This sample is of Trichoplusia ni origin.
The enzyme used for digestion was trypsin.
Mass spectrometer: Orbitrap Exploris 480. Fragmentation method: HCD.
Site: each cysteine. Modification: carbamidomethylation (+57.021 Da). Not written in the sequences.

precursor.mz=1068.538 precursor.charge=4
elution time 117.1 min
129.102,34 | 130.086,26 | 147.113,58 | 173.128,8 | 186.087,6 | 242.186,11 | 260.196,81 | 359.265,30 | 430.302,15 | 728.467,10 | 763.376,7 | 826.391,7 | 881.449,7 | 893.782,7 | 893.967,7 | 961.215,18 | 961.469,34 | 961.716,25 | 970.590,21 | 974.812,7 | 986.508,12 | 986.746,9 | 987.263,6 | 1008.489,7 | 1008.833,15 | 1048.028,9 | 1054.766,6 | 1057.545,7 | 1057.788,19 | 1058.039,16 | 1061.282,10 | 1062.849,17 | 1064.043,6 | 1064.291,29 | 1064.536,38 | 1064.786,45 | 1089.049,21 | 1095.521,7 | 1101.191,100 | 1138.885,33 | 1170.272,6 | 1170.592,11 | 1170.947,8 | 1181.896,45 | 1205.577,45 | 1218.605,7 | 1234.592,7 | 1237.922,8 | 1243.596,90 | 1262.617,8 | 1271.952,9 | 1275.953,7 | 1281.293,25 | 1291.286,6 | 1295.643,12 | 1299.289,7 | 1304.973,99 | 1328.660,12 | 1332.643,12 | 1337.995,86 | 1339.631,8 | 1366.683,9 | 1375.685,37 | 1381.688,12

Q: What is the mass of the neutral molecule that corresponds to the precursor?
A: It is 4270.123 Da, since (m/z − 1.00728) × 4 gives that value.

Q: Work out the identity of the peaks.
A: 147.11 (y1 +K), 260.20 (y2 +L), 359.27 (y3 +V), 430.30 (y4 +A), 728.47 (y7 +ANL), 970.59 (y9 +LE), 1048.03 (y18++), 881.45 (y22+++), 1170.27 (y30+++), 1262.62 (y32+++ +YN), 763.38 (b6), 1089.05 (b18++), 1218.61 (b20++ +MQ), 893.78 (b22+++ +SR), 974.81 (b24+++ +EN), 1008.49 (b25+++ +T), 1062.85 (b26+++ +Y), 1101.19 (b27+++ +D), 1138.89 (b28+++ +L), 1181.90 (b29+++ +E), 1205.58 (b30+++ +A), 1281.29 (b32+++ +NL), 1304.97 (b33+++ +A), 1338.00 (b34+++ +V), 1375.69 (b35+++ +L), 129.10 (y1-H2O), 130.09 (y1-NH3), 242.19 (y2-H2O), 173.13 (a2), 1064.04 (precursor-H2O++++), 1064.29 (precursor-NH3++++), 186.09 (int. AN), 1064.54 (precursor-NH3++++ isotope), 1064.79 (precursor-NH3++++ 2nd isotope)

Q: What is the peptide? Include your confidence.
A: SIERYNPANLQTLERYVEMQSRENTYDLEANLAVLK (confident)

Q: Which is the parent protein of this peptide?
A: Eukaryotic translation initiation factor 3 subunit K (LOC113497375, A0A7E5VWI8), residues 15 to 50.

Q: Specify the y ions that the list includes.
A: y1, y2, y3, y4, y7, y9, y18, y22, y30 and y32.